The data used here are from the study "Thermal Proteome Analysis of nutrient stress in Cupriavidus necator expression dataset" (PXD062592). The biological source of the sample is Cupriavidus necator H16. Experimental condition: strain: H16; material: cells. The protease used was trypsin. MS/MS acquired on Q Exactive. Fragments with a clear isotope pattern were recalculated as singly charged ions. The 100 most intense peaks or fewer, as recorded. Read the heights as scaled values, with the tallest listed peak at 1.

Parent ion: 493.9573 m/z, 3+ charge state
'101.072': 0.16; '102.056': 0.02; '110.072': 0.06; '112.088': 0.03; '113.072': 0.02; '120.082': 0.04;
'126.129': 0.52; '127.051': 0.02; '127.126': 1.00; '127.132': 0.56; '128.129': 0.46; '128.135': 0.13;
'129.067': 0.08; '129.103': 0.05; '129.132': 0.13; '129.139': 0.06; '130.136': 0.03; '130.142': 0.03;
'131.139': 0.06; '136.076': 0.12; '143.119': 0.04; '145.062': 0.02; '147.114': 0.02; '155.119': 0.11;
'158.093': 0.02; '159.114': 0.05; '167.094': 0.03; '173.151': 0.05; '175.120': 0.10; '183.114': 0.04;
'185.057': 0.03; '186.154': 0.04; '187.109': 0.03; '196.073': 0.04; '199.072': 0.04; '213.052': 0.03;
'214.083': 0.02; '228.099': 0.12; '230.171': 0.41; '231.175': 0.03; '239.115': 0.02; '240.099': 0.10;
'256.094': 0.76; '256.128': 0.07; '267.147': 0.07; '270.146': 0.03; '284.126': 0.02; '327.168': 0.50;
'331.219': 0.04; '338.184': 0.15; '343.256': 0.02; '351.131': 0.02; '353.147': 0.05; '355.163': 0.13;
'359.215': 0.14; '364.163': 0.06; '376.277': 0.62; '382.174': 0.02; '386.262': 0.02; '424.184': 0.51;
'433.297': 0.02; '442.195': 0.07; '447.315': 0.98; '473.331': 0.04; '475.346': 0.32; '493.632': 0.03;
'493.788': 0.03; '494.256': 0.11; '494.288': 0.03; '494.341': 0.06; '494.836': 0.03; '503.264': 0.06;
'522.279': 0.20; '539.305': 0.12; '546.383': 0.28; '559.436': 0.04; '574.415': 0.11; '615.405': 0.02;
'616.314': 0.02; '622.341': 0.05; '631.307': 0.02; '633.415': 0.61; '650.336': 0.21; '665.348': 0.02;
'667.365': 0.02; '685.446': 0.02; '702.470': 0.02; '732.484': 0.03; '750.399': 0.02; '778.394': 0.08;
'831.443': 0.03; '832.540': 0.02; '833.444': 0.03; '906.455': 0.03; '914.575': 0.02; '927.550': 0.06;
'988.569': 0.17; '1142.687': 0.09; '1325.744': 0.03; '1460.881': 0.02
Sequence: (tmt)-EYQQQVVK(tmt) (secure)
Modified residues: a TMT 6/10/11-plex tag on the N-terminus and a TMT 6/10/11-plex tag on K8
Measured neutral mass: 1478.850 Da
Residues whose order the peaks leave open: none
Peak labels:
* 101.07 = imm(Q)
* 102.06 = imm(E)
* 126.13 = reporter ion
* 127.13 = reporter ion
* 127.13 = reporter ion
* 128.13 = reporter ion
* 128.14 = reporter ion
* 129.13 = reporter ion
* 129.14 = reporter ion
* 130.14 = reporter ion
* 130.14 = reporter ion
* 131.14 = reporter ion
* 136.08 = imm(Y)
* 230.17 = whole tag
* 231.18 = whole tag M+1
* 331.22 = a1
* 359.22 = b1
* 376.28 = y1
* 475.35 = y2
* 522.28 = b2
* 574.42 = y3
* 622.34 = a3
* 650.34 = b3
* 685.45 = y4-NH3
* 702.47 = y4
* 750.40 = a4
* 778.39 = b4
* 906.46 = b5